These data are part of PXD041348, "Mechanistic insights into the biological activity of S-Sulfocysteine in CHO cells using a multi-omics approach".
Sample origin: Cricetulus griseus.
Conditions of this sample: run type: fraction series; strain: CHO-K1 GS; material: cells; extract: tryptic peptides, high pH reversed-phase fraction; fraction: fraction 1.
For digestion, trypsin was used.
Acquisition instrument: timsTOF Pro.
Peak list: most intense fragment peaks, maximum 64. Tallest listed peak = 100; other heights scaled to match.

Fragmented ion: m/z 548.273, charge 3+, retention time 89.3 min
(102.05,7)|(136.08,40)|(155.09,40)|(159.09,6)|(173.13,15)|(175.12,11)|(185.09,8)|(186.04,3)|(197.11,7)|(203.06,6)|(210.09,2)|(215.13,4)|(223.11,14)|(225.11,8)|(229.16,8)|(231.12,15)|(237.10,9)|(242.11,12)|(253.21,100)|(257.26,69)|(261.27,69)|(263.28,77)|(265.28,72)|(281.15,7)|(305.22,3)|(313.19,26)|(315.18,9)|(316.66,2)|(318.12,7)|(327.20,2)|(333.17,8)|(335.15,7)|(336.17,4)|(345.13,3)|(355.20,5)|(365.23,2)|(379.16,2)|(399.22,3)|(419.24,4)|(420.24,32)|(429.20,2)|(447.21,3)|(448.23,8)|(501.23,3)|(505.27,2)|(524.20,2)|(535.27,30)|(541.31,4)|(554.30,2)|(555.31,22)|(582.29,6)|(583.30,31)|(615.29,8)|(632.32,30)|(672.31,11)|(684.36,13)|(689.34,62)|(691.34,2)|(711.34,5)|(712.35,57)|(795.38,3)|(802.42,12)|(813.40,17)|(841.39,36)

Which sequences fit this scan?
(+304.21)-DYEEIGPSIC(+57.02)R (99%)

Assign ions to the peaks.
102.05 Imm-E | 136.08 Imm-Y | 316.66 y5^2 | 318.12 y2-NH3 | 335.15 y2 | 336.17 y6-H2O^2 | 355.20 IGPS internal | 420.24 b1 | 429.20 EEIG internal | 448.23 y3 | 535.27 y4 | 555.31 a2 | 583.30 b2 | 615.29 y5-NH3 | 632.32 y5 | 672.31 y6-NH3 | 684.36 a3 | 689.34 y6 | 712.35 b3 | 802.42 y7 | 813.40 a4 | 841.39 b4

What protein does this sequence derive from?
Actin-related protein 3 (Actr3, G3GZE6), residues 399 to 409.